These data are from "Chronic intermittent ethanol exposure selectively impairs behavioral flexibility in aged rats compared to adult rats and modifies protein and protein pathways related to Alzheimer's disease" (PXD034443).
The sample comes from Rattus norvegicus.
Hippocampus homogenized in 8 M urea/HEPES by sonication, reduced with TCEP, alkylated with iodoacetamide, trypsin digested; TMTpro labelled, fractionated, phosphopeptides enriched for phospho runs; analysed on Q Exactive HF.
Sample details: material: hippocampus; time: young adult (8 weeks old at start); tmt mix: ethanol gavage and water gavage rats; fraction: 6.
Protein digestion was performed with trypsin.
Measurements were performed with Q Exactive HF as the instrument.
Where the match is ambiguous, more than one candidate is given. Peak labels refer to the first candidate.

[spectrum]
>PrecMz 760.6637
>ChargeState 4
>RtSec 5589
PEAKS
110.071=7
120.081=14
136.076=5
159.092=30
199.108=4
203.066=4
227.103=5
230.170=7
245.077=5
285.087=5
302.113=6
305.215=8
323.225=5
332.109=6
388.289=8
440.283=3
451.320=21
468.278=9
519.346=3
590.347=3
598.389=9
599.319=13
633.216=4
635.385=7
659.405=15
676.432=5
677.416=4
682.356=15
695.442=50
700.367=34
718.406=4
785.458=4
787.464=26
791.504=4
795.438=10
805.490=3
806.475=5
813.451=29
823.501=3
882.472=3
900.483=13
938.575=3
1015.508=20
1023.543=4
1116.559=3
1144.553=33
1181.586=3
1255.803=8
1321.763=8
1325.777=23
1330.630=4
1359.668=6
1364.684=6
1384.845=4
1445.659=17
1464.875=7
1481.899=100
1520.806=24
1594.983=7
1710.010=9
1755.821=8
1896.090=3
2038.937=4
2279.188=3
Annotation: 451.320 is y1, 598.389 is y2, 695.442 is y3, 823.501 is y4, 1255.803 is y5, 1384.845 is y6, 1481.899 is y7, 1594.983 is y8, 1710.010 is y9, 1896.090 is y10, 468.278 is b1, 599.319 is b2, 700.367 is b3, 813.451 is b4, 900.483 is b5, 1015.508 is b6, 1144.553 is b7, 1330.630 is b8, 1445.659 is b9, 805.490 is y4-H2O, 806.475 is y4-NH3, 1464.875 is y7-NH3, 682.356 is b3-H2O, 795.438 is b4-H2O, 882.472 is b5-H2O, 440.283 is a1, 785.458 is a4, 1116.559 is a7, 199.108 is int. PE-CO, 203.066 is int. SD, 227.103 is int. PE, 245.077 is int. DE, 302.113 is int. WD, 332.109 is int. SDE, 659.405 is int. PEK[TMTpro], 787.464 is int. PEK[TMTpro]Q, 120.081 is imm. F, 136.076 is imm. Y, 159.092 is imm. W, 305.215 is whole tag
Top candidate: [TMTpro]-YMTISDEWDIPEK[TMTpro]QPFK[TMTpro] (99%)
Mods: a TMTpro tag on the N-terminus, a TMTpro tag on K13 and a TMTpro tag on K17 | Formula: C122[13C]21H218N24[15N]6O39S | Error: +0.4 ppm | Explained intensity: 78% | Bonds covered: 16 of 16 | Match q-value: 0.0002 | From protein: Eukaryotic translation initiation factor 3 subunit B (Eif3b, Q4G061) | Species: Rattus norvegicus | Neutral mass: 3038.626 Da